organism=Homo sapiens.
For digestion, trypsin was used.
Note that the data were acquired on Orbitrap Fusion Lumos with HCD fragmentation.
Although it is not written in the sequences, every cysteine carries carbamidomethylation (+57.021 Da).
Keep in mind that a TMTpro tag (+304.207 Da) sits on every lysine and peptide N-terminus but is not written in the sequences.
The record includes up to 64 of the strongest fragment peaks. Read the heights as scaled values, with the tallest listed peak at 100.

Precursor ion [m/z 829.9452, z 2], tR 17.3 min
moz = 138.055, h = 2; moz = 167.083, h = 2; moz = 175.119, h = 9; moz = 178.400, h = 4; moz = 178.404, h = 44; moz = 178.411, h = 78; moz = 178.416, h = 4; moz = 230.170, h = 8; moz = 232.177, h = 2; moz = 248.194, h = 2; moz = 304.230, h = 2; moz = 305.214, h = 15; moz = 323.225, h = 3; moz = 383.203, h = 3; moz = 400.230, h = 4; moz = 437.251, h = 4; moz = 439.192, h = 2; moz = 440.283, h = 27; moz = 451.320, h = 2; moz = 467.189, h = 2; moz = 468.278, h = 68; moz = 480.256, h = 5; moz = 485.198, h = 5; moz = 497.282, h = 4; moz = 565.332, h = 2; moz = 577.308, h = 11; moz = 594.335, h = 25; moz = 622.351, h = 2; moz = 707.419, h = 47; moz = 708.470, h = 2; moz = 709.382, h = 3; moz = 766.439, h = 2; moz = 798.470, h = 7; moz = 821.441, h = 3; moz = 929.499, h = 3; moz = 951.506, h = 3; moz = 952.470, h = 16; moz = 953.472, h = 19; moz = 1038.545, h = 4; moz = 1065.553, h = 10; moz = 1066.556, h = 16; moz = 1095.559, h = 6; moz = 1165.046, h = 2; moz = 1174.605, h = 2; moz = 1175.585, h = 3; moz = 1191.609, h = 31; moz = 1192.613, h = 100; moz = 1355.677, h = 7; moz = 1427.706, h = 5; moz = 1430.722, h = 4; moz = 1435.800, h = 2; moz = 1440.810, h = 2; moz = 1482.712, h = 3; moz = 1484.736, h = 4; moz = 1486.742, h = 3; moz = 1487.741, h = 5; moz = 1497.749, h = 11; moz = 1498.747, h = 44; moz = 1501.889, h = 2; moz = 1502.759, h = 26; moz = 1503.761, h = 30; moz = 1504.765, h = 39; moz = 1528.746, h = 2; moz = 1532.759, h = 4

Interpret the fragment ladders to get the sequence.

The 2+ precursor at m/z 829.9452 corresponds to a neutral mass of 1657.876 Da.

Stepping through the y ions from the C-terminus, beginning from water plus a proton (19.018):
y1 175.119: +156.101 = R
y3 400.230: +225.111 = tentatively P + Q, order unknown
y4 497.282: +97.052 = P
y5 594.335: +97.053 = P
y6 707.419: +113.084 = L/I
y(n) 1191.609: +484.190 = an unassigned stretch
The gap from the last y ion to the whole peptide (MH+) is 467.27, which corresponds to Y with the terminal +304.21

Series: b; read from: N-terminus; start: a proton (1.007):
b1 468.278: +467.271 = Y with the terminal +304.21
b2 565.332: +97.054 = P
b3 622.351: +57.019 = G
b4 709.382: +87.031 = S
b(n) 952.470: +243.088 = tentatively D + Q, or E + N, or G + W, order unknown
b(n) 1065.553: +113.083 = L/I

Partial sequence: YPGS[243.088 Da]LPP[225.111 Da]R. Each L may be isoleucine.

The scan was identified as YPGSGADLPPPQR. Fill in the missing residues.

- GAD: calculated 243.086, observed 243.088
- PQ: calculated 225.111, observed 225.111
Peptide mass: 1657.875 Da (calculated).

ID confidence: very high, 99%
Peak identities:
468.278 b1
707.419 y6
1191.609 y12
440.283 a1
594.335 y5
953.472 b7 13C
952.470 b7
305.214 cleaved tag
577.308 y5-NH3
1065.553 b8
175.119 y1
485.198 internal PGSGAD
480.256 y4-NH3
497.282 y4
400.230 y3
709.382 b4
383.203 y3-NH3
565.332 b2
622.351 b3